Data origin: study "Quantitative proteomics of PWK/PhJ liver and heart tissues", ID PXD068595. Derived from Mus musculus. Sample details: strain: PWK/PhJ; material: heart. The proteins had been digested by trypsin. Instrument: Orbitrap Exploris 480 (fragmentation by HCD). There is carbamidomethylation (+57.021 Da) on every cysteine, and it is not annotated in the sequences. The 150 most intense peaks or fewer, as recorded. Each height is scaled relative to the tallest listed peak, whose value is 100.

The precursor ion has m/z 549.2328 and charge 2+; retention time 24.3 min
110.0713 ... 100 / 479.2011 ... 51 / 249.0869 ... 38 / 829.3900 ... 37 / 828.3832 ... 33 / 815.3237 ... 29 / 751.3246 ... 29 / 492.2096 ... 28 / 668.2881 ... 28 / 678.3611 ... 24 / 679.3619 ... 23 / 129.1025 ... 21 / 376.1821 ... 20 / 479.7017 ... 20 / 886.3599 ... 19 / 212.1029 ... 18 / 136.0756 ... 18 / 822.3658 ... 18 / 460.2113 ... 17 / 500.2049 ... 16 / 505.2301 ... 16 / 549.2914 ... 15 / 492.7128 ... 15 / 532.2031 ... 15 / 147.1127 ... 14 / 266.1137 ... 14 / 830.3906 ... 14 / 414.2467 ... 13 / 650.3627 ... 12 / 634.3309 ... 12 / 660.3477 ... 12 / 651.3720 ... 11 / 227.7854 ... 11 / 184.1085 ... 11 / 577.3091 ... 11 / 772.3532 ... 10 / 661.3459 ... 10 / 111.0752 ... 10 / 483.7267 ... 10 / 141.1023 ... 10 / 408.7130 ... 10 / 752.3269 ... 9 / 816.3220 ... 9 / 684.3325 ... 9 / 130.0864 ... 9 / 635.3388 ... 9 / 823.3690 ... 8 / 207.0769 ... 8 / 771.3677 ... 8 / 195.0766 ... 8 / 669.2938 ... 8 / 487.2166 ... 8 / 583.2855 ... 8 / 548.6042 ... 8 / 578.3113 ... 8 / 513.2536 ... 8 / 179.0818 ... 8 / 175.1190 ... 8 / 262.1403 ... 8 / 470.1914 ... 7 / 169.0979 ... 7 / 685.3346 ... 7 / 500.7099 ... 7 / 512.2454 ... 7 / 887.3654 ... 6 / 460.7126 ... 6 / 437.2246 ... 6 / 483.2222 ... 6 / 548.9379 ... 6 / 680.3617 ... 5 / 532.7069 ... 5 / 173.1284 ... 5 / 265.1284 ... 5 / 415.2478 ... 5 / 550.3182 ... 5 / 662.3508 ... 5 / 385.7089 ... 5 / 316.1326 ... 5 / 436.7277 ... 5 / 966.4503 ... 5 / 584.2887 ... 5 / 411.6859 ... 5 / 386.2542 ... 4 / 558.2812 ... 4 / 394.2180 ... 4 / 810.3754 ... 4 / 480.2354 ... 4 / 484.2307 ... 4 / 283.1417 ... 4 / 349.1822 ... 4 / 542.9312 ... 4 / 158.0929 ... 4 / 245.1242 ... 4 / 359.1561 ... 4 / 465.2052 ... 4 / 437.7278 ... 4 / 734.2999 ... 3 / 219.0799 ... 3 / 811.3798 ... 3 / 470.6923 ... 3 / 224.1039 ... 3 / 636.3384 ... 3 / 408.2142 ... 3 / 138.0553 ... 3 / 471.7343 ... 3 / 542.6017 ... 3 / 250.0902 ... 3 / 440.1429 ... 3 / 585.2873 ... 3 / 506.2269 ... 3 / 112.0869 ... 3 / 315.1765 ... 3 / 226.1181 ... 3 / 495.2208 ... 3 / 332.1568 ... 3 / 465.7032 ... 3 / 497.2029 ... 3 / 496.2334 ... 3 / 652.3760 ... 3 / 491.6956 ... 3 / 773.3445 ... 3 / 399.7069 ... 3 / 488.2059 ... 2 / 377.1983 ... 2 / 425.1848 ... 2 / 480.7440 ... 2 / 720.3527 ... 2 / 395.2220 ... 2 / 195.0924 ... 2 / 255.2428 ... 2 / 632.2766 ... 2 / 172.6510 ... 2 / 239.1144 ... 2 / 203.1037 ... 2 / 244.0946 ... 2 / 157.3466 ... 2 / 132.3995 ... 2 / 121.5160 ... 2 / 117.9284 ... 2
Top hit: NPAM(+15.99)YENDK [0.99]
Molecular formula: C45H68N12O18S
Calculated monoisotopic mass: 1096.4495 Da
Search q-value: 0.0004
Protein: Cytochrome b-c1 complex subunit 8 (Uqcrq, Q9CQ69)
Location: 74-82
Organism: Mus musculus
Stretches of unproven order: none
Peak assignments: 147.1127 y1+, 262.1403 y2+, 376.1821 y3+, 505.2301 y4+, 668.2881 y5+, 815.3237 y6+, 886.3599 y7+, 492.2096 y8++, 212.1029 b2+, 283.1417 b3+, 129.1025 y1-H2O+, 130.0864 y1-NH3+, 359.1561 y3-NH3+, 487.2166 y4-H2O+, 751.3246 y6-CH4SO+, 822.3658 y7-CH4SO+, 460.2113 y8-CH4SO++, 195.0766 b2-NH3+, 265.1284 b3-H2O+, 266.1137 b3-NH3+, 184.1085 a2+, 316.1326 int(PAM(+15.99)), 136.0756 Imm-Y, 460.7126 y8-CH4SO++ iso1, 492.7128 y8++ iso1, 669.2938 y5+ iso1, 752.3269 y6-CH4SO+ iso1, 816.3220 y6+ iso1, 823.3690 y7-CH4SO+ iso1, 887.3654 y7+ iso1
Another precursor seems to contribute: RSAVYTHGSTAYSSR, 3+, precursor 548.27. Ions: 175.1190 y1+, 315.1765 b3+, 349.1822 y3+, 414.2467 b4+, 512.2454 y4+, 577.3091 b5+, 583.2855 y5+, 678.3611 b6+, 684.3325 y6+, 771.3677 y7+, 828.3832 y8+